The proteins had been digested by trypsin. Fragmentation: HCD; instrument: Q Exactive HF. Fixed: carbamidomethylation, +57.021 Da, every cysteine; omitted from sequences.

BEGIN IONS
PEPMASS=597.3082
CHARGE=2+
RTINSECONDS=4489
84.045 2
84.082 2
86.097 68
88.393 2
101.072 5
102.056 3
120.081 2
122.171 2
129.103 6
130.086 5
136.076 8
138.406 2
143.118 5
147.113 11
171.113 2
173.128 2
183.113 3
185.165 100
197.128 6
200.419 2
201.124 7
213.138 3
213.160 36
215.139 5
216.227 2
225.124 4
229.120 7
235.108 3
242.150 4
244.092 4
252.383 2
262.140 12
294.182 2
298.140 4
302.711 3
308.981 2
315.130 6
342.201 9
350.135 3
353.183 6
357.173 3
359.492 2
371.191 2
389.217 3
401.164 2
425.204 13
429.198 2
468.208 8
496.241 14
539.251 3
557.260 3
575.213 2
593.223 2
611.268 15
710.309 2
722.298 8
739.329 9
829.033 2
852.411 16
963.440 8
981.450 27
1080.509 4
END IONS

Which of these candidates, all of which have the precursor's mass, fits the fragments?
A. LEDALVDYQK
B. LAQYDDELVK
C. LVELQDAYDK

Selected: C, LVELQDAYDK. Matched b and y ions by option: 3 for A, 2 for B and 10 for C.

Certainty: 99%
Annotated peaks:
185.165: a2
86.097: Imm-L/I
213.160: b2
981.450: y8
852.411: y7
611.268: y5
496.241: y4
425.204: y3
262.140: y2
147.113: y1
739.329: y6
342.201: b3
722.298: y6-NH3
136.076: Imm-Y
963.440: y8-H2O
201.124: int. VE-CO
229.120: int. VE
129.103: y1-H2O
315.130: int. QDA
353.183: int. ELQ-H2O
130.086: y1-NH3
101.072: Imm-Q
244.092: int. QD
242.150: int. LQ
102.056: Imm-E
350.135: int. DAY
235.108: int. AY
84.082: Imm-K-NH3
371.191: int. ELQ
84.045: Imm-E-H2O